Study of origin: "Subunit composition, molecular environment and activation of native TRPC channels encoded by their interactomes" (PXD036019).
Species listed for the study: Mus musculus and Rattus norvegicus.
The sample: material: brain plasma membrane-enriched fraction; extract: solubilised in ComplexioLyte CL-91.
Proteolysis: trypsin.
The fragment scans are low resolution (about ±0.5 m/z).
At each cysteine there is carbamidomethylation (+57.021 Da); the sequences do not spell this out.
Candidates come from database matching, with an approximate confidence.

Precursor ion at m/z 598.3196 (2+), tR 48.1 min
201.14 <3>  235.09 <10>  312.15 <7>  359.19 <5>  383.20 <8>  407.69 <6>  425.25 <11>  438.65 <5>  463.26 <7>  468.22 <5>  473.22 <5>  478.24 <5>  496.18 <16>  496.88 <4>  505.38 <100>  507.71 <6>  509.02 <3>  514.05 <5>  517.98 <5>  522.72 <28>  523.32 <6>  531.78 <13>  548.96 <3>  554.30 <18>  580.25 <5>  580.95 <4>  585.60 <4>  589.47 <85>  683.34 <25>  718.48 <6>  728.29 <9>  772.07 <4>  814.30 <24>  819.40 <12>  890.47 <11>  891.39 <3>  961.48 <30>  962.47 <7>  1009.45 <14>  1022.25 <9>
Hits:
1. VSPAIHITAATD [0.99]
Share of listed intensity explained: 68%; Backbone bonds with an ion: 8 of 11; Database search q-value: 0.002; Precursor neutral mass: 1194.625 Da; Termini: one end was not made by the enzyme
Explained peaks: 235.09 = y2, 359.19 = y4-18, 468.22 = b5, 478.24 = y5, 496.18 = y10-18^2, 505.38 = y10^2, 522.72 = b11-18^2, 531.78 = b11^2, 548.96 = y11^2, 589.47 = parent-18^2, 718.48 = b7, 728.29 = y7, 819.40 = b8, 890.47 = b9, 891.39 = b9 iso1, 961.48 = b10, 962.47 = b10 iso1, 1009.45 = y10